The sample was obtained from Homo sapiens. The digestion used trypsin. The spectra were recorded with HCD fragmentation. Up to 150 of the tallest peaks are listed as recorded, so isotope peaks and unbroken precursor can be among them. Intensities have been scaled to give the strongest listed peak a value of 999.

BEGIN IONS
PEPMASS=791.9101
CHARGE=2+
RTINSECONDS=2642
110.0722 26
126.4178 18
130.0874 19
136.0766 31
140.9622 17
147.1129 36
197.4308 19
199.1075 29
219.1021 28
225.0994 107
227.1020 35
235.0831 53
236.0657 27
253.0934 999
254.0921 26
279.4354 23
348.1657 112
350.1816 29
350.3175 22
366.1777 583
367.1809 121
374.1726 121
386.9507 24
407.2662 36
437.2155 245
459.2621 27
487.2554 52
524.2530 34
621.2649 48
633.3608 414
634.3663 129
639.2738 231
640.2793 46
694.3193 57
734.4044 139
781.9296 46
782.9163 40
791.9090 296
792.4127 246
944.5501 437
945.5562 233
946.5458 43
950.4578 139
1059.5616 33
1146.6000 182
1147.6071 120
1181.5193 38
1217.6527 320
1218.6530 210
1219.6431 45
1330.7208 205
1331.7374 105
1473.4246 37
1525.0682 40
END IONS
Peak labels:
mz,ion
110.0722,immonium H
130.0874,y1-NH3
147.1129,y1
199.1075,int. TP
225.0994,a2
227.1020,int. PE
235.0831,b2-H2O
253.0934,b2
348.1657,b3-H2O
366.1777,b3
367.1809,b3 M+1
374.1726,int. PEF
407.2662,y3
437.2155,b4
487.2554,int. PEFI
524.2530,b5
621.2649,b6-H2O
633.3608,y5
634.3663,y5 M+1
639.2738,b6
640.2793,b6 M+1
734.4044,y6
791.9090,parent++
792.4127,parent++ M+1
944.5501,y8
945.5562,y8 M+1
950.4578,b9
1059.5616,y9
1146.6000,y10
1147.6071,y10 M+1
1217.6527,y11
1218.6530,y11 M+1
1330.7208,y12
Likeliest peptide: DHLASDPLTPEFIK
Chance of being right: 0.99
Modifications: none
Molecular formula: C72H111N17O23
Theoretical neutral mass: 1581.8039 Da
Backbone bonds with an ion: 9 of 13